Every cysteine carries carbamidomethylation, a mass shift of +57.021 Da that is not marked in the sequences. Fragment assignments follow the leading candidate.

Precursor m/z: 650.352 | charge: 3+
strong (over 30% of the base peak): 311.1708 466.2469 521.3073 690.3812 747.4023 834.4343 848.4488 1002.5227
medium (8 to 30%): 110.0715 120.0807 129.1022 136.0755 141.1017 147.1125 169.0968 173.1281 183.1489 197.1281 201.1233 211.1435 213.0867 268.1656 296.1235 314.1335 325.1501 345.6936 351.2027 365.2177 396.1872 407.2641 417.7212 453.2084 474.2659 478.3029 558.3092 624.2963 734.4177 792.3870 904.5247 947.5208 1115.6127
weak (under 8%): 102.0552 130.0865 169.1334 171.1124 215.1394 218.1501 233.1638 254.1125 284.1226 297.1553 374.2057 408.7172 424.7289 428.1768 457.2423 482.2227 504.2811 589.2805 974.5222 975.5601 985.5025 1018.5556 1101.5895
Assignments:
147.1125: y1+
218.1501: y2+
365.2177: y3+
478.3029: y4+
690.3812: y6+
345.6936: y6++
747.4023: y7+
374.2057: y7++
848.4488: y8+
424.7289: y8++
947.5208: y9+
474.2659: y9++
1018.5556: y10+
1115.6127: y11+
558.3092: y11++
211.1435: b2+
407.2641: b4+
521.3073: b5+
834.4343: b8+
1002.5227: b10+
1101.5895: b11+
129.1022: y1-H2O+
130.0865: y1-NH3+
201.1233: y2-NH3+
504.2811: b5-NH3+
985.5025: b10-NH3+
183.1489: a2+
141.1017: int(PA-CO)
169.0968: int(PA)
169.1334: int(PV-CO)
171.1124: int(AV)
197.1281: int(PV)
213.0867: int(DP)
268.1656: int(PAV)
284.1226: int(DPA)
296.1235: int(PTD-H2O)
311.1708: int(PVN)
314.1335: int(PTD)
428.1768: int(NPTD)
482.2227: int(PTDPA)
624.2963: int(PVNPTD)
120.0807: imm. F
Likeliest peptide: PLPVNPTDPAVTGPDIFAK (0.99)
Modifications: none
Explained intensity: 76%
Protein: Tyrosine-protein phosphatase non-receptor type 23 (PTPN23, Q9H3S7)
Location: 341-359
Species: Homo sapiens
Observed mass: 1948.034 Da
Residues whose order the peaks leave open: P1-L2, P3-V4, P6-D8, P14-D15

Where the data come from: Species sampled: Homo sapiens. The sample: material: cell line; strain: 59M. Enzyme: trypsin. How were the ions fragmented? By HCD.